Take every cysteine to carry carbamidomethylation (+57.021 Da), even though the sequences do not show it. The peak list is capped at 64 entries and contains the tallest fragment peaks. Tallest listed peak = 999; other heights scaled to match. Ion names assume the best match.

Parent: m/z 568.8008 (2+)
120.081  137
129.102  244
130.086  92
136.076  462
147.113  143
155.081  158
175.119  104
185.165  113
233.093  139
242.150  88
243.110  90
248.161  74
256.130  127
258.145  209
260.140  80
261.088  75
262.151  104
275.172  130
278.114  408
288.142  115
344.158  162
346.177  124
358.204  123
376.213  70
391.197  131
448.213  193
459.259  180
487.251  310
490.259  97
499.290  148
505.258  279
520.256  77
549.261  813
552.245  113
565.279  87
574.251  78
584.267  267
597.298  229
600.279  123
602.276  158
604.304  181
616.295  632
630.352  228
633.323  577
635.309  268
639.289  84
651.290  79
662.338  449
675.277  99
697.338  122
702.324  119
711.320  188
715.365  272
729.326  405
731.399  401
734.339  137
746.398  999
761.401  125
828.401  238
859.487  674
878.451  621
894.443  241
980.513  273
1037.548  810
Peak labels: 129.102 y(1)-H2O, 130.086 y(1)-NH3, 136.076 imm(Y), 147.113 y(1), 248.161 y(2), 261.088 b(2)-NH3, 278.114 b(2), 358.204 y(3)-H2O, 376.213 y(3), 391.197 b(3), 487.251 b(4)-NH3, 505.258 y(4), 616.295 y(5)-NH3, 633.323 y(5), 746.398 y(6), 859.487 y(7)
Leading candidate: YNLLQEQTK - 0.99
Elemental formula: C50H81N13O17; Cleavages seen: 7 of 8
Further peaks fit a co-eluting peptide: ETQKDIYYITGESR, charge 3, m/z 568.28; its peaks: 175.119 y(1), 262.151 y(2), 448.213 y(4), 549.261 y(5), 602.276 b(5), 715.365 b(6)

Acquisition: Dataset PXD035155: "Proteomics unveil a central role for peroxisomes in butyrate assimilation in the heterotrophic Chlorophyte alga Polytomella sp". Taxon: Polytomella sp. SAG 198.80. Sample details: strain: SAG 198.80; material: cells; medium: HBP medium with butyrate (1 gC/L); time: exponential growth phase. The proteins had been digested by trypsin. Tandem mass spectra were obtained on Q Exactive HF.